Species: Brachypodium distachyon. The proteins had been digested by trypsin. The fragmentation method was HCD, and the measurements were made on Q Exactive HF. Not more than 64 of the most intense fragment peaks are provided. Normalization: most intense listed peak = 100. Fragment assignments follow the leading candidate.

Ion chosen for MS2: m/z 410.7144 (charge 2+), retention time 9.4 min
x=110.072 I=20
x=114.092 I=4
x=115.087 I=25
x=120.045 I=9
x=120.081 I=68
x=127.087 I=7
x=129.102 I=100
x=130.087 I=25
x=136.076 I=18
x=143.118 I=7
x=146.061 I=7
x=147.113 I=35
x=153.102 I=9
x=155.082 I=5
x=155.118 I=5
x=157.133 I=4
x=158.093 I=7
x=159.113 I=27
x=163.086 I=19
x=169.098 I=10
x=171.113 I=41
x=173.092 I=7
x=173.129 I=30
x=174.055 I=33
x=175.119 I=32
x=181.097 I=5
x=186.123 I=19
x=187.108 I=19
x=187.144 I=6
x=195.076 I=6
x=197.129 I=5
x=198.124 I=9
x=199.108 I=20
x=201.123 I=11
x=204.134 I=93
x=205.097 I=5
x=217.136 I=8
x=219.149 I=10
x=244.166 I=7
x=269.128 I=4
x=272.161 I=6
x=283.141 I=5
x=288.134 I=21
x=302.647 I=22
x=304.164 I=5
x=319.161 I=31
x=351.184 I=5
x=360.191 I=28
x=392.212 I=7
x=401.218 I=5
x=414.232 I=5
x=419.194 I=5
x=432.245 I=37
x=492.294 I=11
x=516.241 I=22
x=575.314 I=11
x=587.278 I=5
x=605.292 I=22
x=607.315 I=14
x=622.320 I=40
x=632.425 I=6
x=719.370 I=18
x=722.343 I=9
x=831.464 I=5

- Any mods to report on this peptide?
  Yes, the following: oxidation to kynurenine on W3.

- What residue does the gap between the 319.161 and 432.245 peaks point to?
  gap=113.084; residue=leucine or isoleucine (L/I); residue mass=113.084

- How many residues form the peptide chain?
  Peptide length = 7 residues.

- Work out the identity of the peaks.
  y1-H2O: 129.102
y1-NH3: 130.087
y1: 147.113
a2: 171.113
b2-H2O: 181.097
y2-H2O: 186.123
y2-NH3: 187.108
b2: 199.108
y2: 204.134
y3: 319.161
y6-H2O^2+: 351.184
y6^2+: 360.191
PW[+3.9949]L internal: 401.218
y4-H2O: 414.232
W[+3.9949]LD internal: 419.194
y4: 432.245
y5-NH3: 605.292
y5: 622.320
y6: 719.370

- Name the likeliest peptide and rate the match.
  TPW[+3.9949]LDGK
Conf.: 0.90